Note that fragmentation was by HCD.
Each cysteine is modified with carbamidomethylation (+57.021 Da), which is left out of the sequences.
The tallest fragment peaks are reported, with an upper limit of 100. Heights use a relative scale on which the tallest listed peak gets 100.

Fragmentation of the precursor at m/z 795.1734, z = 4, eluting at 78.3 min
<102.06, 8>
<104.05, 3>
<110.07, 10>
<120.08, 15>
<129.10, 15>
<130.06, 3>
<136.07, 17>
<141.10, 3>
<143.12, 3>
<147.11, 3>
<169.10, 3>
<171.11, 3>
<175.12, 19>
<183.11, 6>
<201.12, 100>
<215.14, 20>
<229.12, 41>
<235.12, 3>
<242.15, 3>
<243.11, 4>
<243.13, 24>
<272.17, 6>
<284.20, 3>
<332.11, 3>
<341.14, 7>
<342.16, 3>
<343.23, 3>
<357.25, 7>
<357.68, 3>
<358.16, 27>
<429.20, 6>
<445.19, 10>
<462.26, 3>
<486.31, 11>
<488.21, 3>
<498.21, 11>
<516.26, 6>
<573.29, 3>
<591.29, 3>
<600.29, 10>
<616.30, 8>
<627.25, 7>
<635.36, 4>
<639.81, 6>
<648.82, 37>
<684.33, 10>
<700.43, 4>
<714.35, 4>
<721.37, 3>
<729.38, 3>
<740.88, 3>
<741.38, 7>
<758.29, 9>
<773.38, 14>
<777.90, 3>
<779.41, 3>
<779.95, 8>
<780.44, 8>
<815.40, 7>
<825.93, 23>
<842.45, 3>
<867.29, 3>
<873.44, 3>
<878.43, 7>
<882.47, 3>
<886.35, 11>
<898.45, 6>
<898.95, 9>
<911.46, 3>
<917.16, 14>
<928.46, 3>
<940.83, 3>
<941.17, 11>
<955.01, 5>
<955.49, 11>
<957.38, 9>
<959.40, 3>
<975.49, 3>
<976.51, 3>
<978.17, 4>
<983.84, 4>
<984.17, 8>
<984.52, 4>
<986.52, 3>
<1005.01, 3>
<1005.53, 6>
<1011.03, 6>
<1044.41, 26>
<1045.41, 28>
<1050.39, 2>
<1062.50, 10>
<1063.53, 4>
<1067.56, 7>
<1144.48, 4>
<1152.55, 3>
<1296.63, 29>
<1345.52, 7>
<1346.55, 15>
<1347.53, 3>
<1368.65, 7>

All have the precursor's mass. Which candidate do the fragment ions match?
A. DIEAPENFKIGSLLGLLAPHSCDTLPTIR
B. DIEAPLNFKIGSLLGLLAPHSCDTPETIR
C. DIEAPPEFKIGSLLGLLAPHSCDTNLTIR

A fits best.

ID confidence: confident
Marked peaks: {"102.06": "immonium E", "110.07": "immonium H", "120.08": "immonium F", "141.10": "int(AP-CO)", "143.12": "int(IG-CO)", "169.10": "int(AP)", "171.11": "int(IG)", "175.12": "y1+", "201.12": "a2+", "215.14": "int(TL)", "229.12": "b2+", "235.12": "int(PH)", "243.13": "int(IE)", "284.20": "int(LLG)", "341.14": "int(PEN)", "358.16": "b3+", "429.20": "b4+", "486.31": "y4+", "488.21": "int(PENF)", "591.29": "y10-H2O++", "600.29": "y10++", "616.30": "int(PENFK)", "639.81": "y11-H2O++", "648.82": "y11++", "684.33": "y12++", "700.43": "y6+", "729.38": "int(PENFKI)", "740.88": "y13++", "825.93": "y15++", "882.47": "y16++", "917.16": "y25+++", "940.83": "y26+++", "975.49": "y8+", "983.84": "y27+++", "984.17": "y27+++ 13C", "1011.03": "y19++", "1062.50": "y9+", "1067.56": "y20++", "1296.63": "y11+"}